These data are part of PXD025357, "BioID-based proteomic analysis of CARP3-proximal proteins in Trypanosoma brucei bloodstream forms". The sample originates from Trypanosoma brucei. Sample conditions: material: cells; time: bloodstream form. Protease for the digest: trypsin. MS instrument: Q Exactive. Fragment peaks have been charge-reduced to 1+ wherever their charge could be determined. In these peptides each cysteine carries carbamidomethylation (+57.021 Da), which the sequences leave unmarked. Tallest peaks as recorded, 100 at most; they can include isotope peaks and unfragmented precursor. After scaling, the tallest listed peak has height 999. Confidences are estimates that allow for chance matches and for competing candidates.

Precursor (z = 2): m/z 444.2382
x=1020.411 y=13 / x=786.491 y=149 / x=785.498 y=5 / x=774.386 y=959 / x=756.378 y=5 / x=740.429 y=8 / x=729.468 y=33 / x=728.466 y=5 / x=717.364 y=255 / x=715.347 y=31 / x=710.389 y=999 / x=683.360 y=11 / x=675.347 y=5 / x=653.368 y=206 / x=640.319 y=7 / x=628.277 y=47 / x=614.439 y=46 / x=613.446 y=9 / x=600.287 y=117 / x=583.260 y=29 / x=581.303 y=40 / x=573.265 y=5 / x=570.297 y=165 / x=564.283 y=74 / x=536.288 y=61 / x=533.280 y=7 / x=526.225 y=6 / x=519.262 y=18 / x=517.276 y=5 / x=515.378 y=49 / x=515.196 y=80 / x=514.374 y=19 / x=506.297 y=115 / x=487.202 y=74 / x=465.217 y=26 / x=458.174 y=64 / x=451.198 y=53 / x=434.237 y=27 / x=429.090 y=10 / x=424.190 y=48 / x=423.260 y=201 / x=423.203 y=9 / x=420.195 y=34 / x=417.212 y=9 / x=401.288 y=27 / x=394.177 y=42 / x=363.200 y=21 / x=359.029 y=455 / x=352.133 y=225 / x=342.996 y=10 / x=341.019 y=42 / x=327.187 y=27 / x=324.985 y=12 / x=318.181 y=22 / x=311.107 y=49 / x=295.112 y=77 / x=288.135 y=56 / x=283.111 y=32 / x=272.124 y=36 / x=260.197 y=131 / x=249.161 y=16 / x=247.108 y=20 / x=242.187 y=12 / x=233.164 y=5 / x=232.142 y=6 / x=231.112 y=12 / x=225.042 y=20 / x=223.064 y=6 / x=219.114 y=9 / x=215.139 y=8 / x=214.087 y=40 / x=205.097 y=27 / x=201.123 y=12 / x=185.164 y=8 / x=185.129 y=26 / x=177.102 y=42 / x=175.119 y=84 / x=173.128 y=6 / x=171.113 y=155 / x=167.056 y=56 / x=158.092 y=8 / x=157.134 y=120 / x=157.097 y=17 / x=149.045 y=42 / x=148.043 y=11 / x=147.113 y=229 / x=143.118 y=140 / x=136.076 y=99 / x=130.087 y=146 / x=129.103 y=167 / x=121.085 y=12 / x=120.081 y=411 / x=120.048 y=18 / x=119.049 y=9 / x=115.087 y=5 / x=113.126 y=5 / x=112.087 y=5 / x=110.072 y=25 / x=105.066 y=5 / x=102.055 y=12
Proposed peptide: LGFM(+15.99)YLK (secure, 99%)
Mods: oxidation on M4; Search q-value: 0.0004; Neutral mass: 886.462 Da; Stretches of unproven order: none
Assigned peaks:
120.08,F immonium
121.09,F immonium M+1
129.10,y_1-H2O
130.09,y_1-NH3
136.08,Y immonium
143.12,a_2
147.11,y_1
171.11,b_2
177.10,internal-GF-CO
205.10,internal-GF
242.19,y_2-H2O
260.20,y_2
283.11,internal-M(+15.99)Y-CO
295.11,internal-FM(+15.99)
311.11,internal-M(+15.99)Y
318.18,b_3
352.13,internal-GFM(+15.99)
423.26,y_3
424.19,internal-M(+15.99)YL
458.17,internal-FM(+15.99)Y
465.22,b_4
506.30,y_4-CH4SO
515.20,internal-GFM(+15.99)Y
564.28,b_5-CH4SO
570.30,y_4
600.29,a_5
628.28,b_5
653.37,y_5-CH4SO
710.39,y_6-CH4SO
717.36,y_5
774.39,y_6